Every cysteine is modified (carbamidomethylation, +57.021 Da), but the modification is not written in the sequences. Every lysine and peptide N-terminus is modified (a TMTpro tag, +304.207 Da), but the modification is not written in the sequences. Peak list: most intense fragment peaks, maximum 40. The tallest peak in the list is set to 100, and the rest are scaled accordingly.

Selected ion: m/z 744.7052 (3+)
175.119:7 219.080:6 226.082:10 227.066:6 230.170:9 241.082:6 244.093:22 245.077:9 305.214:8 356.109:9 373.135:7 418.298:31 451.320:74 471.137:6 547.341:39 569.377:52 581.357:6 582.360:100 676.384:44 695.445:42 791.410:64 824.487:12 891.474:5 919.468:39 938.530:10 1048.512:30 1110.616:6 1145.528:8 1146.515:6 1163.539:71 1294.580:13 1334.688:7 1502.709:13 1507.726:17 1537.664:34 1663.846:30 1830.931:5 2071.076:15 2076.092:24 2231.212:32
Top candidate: LEEDQEDMNELMK
Estimated confidence: 0.99
Mods: only the fixed ones
Theoretical neutral mass: 2231.0947 Da
Matched intensity: 72%
Bond coverage: 12 of 12
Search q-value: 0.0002
Protein's organism: Rattus norvegicus
Measured neutral mass: 2231.094 Da
Stretches of unproven order: none
Matched peaks: 227.066 (int. ED-H2O); 244.093 (int. DQ); 245.077 (int. ED); 305.214 (intact tag); 373.135 (int. EDQ); 418.298 (b1); 451.320 (y1); 547.341 (b2); 582.360 (y2); 676.384 (b3); 695.445 (y3); 791.410 (b4); 824.487 (y4); 891.474 (a5); 919.468 (b5); 938.530 (y5); 1048.512 (b6); 1145.528 (b7-H2O); 1146.515 (b7-NH3); 1163.539 (b7); 1294.580 (b8); 1537.664 (b10)

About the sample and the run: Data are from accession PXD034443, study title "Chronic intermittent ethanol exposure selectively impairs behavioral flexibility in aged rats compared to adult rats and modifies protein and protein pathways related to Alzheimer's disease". The sample under study is from Rattus norvegicus. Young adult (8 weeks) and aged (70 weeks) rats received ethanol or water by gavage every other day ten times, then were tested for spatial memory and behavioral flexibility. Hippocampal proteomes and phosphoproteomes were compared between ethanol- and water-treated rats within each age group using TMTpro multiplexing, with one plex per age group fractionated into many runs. Experimental condition: material: hippocampus; time: young adult (8 weeks old at start); tmt mix: ethanol gavage and water gavage rats; fraction: 9. Digestion protease: trypsin. MS used: Q Exactive HF.